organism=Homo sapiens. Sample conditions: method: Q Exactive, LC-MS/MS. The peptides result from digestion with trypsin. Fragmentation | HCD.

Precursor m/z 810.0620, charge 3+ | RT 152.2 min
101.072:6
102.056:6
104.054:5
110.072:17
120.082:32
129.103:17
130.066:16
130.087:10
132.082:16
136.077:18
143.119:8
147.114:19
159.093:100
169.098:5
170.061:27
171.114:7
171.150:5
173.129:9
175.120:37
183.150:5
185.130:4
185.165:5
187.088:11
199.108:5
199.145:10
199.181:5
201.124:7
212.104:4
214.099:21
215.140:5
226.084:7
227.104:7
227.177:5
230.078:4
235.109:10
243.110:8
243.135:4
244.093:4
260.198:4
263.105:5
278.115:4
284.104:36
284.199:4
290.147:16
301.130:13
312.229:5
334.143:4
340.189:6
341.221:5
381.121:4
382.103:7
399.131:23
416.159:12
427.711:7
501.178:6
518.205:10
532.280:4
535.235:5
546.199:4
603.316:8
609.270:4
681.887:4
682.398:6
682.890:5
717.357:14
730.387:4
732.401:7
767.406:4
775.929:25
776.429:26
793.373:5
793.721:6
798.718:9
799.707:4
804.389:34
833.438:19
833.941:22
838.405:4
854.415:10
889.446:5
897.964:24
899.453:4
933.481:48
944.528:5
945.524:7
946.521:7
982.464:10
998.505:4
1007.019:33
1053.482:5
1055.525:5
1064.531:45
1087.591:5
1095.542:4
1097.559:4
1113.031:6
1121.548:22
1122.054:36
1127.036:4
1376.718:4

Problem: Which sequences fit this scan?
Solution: WNDFAEDSLRVIQHNALEDR
Match probability: 0.99
Lower-ranked matches: none in contention

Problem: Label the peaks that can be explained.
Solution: 101.072: Imm-Q, 102.056: Imm-E, 110.072: Imm-H, 120.082: Imm-F, 159.093: Imm-W, 173.129: int SL-CO, 175.120: y1, 185.130: int AL, 201.124: int SL, 215.140: int LE-CO, 230.078: int ND, 235.109: int DF-CO, 243.135: int LE, 263.105: int DF, 284.104: b2-NH3, 290.147: y2, 301.130: b2, 334.143: int DFA, 341.221: int VIQ, 399.131: b3-NH3, 416.159: b3, 427.711: y7++, 532.280: y4, 546.199: b4-NH3, 603.316: y5, 609.270: b10-NH3++, 717.357: y6, 732.401: y12++, 767.406: y13-NH3++, 775.929: y13++, 776.429: y13++ 13C, 804.389: precursor-NH3+++, 833.438: y14++, 833.941: y14++ 13C, 854.415: y7, 889.446: y15-NH3++, 897.964: y15++, 933.481: y16++, 982.464: y8, 998.505: y17-NH3++, 1007.019: y17++, 1055.525: y18-H2O++, 1064.531: y18++, 1095.542: y9, 1113.031: y19-NH3++, 1121.548: y19++, 1122.054: y19++ 13C